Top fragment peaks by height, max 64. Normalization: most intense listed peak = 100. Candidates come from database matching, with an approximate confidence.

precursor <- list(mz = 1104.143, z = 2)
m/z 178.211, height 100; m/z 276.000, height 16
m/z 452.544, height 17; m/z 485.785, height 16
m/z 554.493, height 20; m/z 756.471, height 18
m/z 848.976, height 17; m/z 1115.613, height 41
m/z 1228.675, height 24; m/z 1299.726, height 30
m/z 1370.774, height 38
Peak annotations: y9+ = 1115.613; y11+ = 1299.726; y12+ = 1370.774
First choice: ILPTLEAVAALGNK[+114.0429]VVESLR
Estimated confidence: toss-up
Other candidates: -

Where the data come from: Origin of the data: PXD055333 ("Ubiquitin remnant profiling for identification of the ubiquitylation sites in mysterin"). The specimen is from Homo sapiens. Conditions of this sample: strain: HEK293T; material: cells; genotype: mysterin RING finger mutant (H4014N) overexpression; extract: K-ε-GG ubiquitin remnant peptide enrichment. Digestion enzyme: trypsin. MS instrument: Orbitrap Fusion Lumos | fragmentation: HCD.